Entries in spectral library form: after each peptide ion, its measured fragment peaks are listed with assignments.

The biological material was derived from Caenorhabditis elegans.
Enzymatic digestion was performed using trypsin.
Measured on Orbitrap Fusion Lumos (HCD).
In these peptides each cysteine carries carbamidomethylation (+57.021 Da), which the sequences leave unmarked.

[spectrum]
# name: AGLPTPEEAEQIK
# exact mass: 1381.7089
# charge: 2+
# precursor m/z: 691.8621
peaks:
120.081,41;
123.850,34;
129.103,87 = y1-H2O;
129.115,34;
130.086,46 = y1-NH3;
147.113,63 = y1;
157.135,59;
171.113,202 = int GL;
175.120,50;
178.249,128;
185.130,49;
199.109,293 = int PT;
201.124,122;
215.139,81;
227.103,47 = int PE;
242.149,66 = b3;
251.715,44;
260.198,64 = y2;
308.324,44;
356.147,47 = int PEE;
367.905,48;
376.493,45;
472.243,614 = y8++;
489.355,55;
522.763,64 = y9++;
562.286,66 = y10-H2O++;
571.293,180 = y10++;
588.342,104 = y5;
659.833,67;
682.813,74;
684.289,93 = int PEEAEQ;
717.378,96 = y6;
755.355,105;
797.373,76;
803.408,245;
810.445,64;
843.436,51;
846.420,82 = y7;
882.387,64;
943.478,999 = y8;
958.457,71;
1044.508,89 = y9;
1054.506,93;
1087.548,51;
1099.605,57;
1123.537,88 = b11;
1139.582,69;
1141.576,401 = y10
Certainty: secure, 99%

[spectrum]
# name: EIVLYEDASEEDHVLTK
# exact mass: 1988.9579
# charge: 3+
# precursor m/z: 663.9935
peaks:
136.076,304 = imm(Y);
147.113,91 = y1;
183.150,98;
185.165,202 = int IV-CO;
197.129,177;
211.144,51;
213.160,141 = int IV;
215.140,999 = a2;
225.124,76 = b2-H2O;
230.150,67 = y2-H2O;
243.135,460 = b2;
245.077,54 = int ED;
248.161,220 = y2;
249.161,333 = int LY-CO;
265.119,264 = int YE-CO;
270.146,49;
277.156,125 = int LY;
293.115,222 = int YE;
296.198,81;
324.194,280 = b3-H2O;
342.204,192 = b3;
361.247,189 = y3;
408.143,203 = int YED;
437.276,80 = b4-H2O;
460.319,95 = y4;
521.227,49 = int LYED;
529.263,77 = y9++;
551.298,63;
564.785,67 = y10++;
597.376,170 = y5;
598.217,53;
622.298,206 = y11++;
677.814,201 = y12-H2O++;
686.820,186 = y12++;
687.323,242 = y12++ isotope;
697.284,73;
712.404,80 = y6;
750.341,74;
759.349,77 = y13-H2O++;
768.349,446 = y13++;
810.365,53;
824.894,134 = y14++;
825.396,188 = y14++ isotope;
840.402,53;
841.445,230 = y7;
874.425,54 = y15++;
874.927,111 = y15++ isotope;
883.358,61;
940.517,113;
953.484,54;
970.491,229 = y8;
1039.511,50 = y9-H2O;
1057.524,501 = y9;
1117.574,49;
1128.564,219 = y10;
1175.459,50;
1176.446,58;
1225.580,63 = y11-H2O;
1243.588,405 = y11;
1245.575,69;
1288.551,93;
1354.623,90 = y12-H2O;
1372.631,260 = y12;
1535.685,86 = y13
Certainty: secure, 99%

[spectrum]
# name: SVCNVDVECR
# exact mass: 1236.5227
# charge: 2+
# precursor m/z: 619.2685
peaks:
113.742,23;
120.107,24;
126.004,24;
133.044,183 = imm(C(cam));
142.192,31;
159.114,565 = a2;
175.120,86 = y1;
178.239,39;
187.109,164 = b2;
197.591,36;
230.062,61;
258.057,73;
275.082,320 = int CN;
304.163,59;
329.132,40 = b3-H2O;
335.151,265 = y2;
347.141,158 = b3;
374.152,110 = int VCN;
416.166,47;
461.184,95 = b4;
464.196,316 = y3;
472.154,58;
489.178,62 = int CNVD;
508.699,46;
515.238,39;
517.217,45 = y8-H2O++;
517.713,90 = y8-NH3++;
526.222,79 = y8++;
543.228,52 = b5-NH3;
544.792,38;
563.265,466 = y4;
587.773,40;
602.291,62;
678.292,999 = y5;
777.362,460 = y6;
792.662,42;
874.368,62;
891.405,556 = y7;
1034.413,150 = y8-NH3;
1051.436,901 = y8
Certainty: secure, 99%

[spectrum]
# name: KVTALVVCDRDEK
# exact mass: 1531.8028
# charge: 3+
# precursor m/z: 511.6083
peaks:
127.182,78;
129.103,772 = y1-H2O;
136.076,106;
147.113,216 = y1;
148.745,88;
150.866,87;
173.093,217;
175.120,203;
178.252,141;
183.150,329;
185.129,136;
185.165,163;
187.145,620;
205.720,90;
209.716,94;
210.161,116 = b2-H2O;
211.145,97 = b2-NH3;
215.140,178;
241.157,116;
254.154,150;
258.146,598 = y2-H2O;
276.157,423 = y2;
286.178,338 = int TAL;
315.085,273;
385.249,201 = int VTAL;
405.172,140;
411.246,111;
417.245,158;
435.550,116;
461.213,156 = y7++;
502.249,166;
502.761,144;
505.937,201 = p-NH3+++;
506.270,206 = p-NH3+++ isotope;
513.343,154 = b5;
530.334,133;
548.776,130;
567.281,212;
603.307,131;
612.416,154 = b6;
621.312,136;
629.341,225 = b11++;
637.310,227;
653.332,651 = y11++;
680.862,180;
694.363,125;
702.866,348 = y12++;
722.225,127;
737.361,130;
743.374,398;
745.340,172;
759.293,141;
788.461,144;
807.376,573;
808.368,193;
810.352,114;
822.347,823 = y6;
921.416,999 = y7;
929.459,136;
1020.487,581 = y8;
1030.503,416;
1037.580,138;
1130.560,127;
1133.569,179 = y9
Certainty: secure, 99%

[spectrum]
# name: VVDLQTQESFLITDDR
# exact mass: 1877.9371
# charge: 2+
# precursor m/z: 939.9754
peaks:
115.468,103;
129.103,222;
141.553,116;
150.693,115;
158.935,129;
171.150,307 = a2;
173.113,128;
175.119,427 = y1;
178.246,550;
180.002,126;
199.145,138 = b2;
229.070,139;
245.494,134;
290.147,462 = y2;
309.848,146;
314.173,736 = b3;
399.267,151;
506.224,289 = y4;
521.581,183;
732.393,266 = y6;
963.499,192;
966.495,575 = y8;
1050.484,171;
1095.534,594 = y9;
1100.550,192;
1223.593,544 = y10;
1324.641,999 = y11;
1435.683,248 = y12-NH3;
1452.716,226 = y12
Certainty: secure, 99%

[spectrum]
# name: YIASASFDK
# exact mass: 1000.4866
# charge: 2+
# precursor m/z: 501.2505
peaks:
110.072,50;
120.081,58 = imm(F);
129.103,85 = y1-H2O;
130.087,49 = y1-NH3;
136.076,425 = imm(Y);
143.118,52;
147.113,98 = y1;
158.093,24;
175.120,81;
178.248,41;
187.109,60;
195.077,56;
212.104,27;
215.140,76;
218.152,24;
225.126,22;
231.115,24;
237.135,32;
243.136,42;
246.182,37;
249.099,28;
249.161,780 = a2;
258.145,23;
262.141,96 = y2;
277.156,132 = b2;
299.137,40;
306.666,58;
315.207,27;
371.196,30;
380.203,36;
388.231,33;
409.210,68 = y3;
446.200,36;
450.250,31;
454.254,26;
467.231,25;
475.264,109;
492.257,66;
496.243,111 = y4;
543.215,36;
567.281,63 = y5;
579.245,44;
588.327,29;
612.325,77;
613.799,25;
624.795,52;
630.292,32;
653.330,67;
654.314,191 = y6;
656.293,51;
657.310,28;
688.365,60;
701.329,29;
703.353,34;
707.340,48 = y7-H2O;
725.350,999 = y7;
755.357,38;
756.367,38;
759.392,64;
773.455,42;
822.374,43;
836.427,22;
838.433,102 = y8;
937.032,23
Certainty: secure, 99%